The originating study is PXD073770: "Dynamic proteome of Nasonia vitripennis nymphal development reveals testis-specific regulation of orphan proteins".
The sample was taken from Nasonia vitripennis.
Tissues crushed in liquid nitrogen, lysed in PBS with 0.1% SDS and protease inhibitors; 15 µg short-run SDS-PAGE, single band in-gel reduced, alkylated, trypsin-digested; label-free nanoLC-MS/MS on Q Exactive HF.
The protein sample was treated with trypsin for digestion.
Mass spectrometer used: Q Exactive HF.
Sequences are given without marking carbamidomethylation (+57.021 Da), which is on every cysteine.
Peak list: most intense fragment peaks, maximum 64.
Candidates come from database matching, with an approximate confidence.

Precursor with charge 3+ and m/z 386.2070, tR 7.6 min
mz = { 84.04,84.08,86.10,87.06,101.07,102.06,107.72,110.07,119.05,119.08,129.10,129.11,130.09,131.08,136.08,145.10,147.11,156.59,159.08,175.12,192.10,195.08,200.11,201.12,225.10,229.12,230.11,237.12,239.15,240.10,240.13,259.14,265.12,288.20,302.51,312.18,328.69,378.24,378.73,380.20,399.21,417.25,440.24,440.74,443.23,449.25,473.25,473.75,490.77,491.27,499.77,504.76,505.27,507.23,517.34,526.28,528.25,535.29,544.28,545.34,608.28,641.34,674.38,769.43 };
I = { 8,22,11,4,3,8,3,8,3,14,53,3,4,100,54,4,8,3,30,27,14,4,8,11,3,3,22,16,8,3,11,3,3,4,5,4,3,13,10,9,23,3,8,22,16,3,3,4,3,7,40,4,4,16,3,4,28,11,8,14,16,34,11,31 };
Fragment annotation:
* 175.12 = y(1) +R
* 312.18 = y(2) +H
* 156.59 = y(2)++
* 399.21 = y(3) +S
* 200.11 = y(3)++
* 528.25 = y(4) +E
* 641.34 = y(5) +L
* 769.43 = y(6) +K
* 449.25 = y(7)++ +Q
* 499.77 = y(8)++ +T
* 535.29 = y(9)++ +A
* 159.08 = b(2) +SA
* 440.24 = y(7)-H2O++
* 440.74 = y(7)-NH3++
* 490.77 = y(8)-H2O++
* 491.27 = y(8)-NH3++
* 526.28 = y(9)-H2O++
* 131.08 = a(2)
* 380.20 = p-H2O+++
* 225.10 = int(SH)
* 230.11 = int(TQ)
* 84.04 = E-H2O immonium
* 84.08 = K-NH3 immonium
* 86.10 = L/I immonium
* 101.07 = Q immonium
* 102.06 = E immonium
* 110.07 = H immonium
* 129.11 = R immonium
Best candidate: SATQKLESHR
Confidence: confident
Formula: C47H81N17O17
Precursor error: -0.4 ppm
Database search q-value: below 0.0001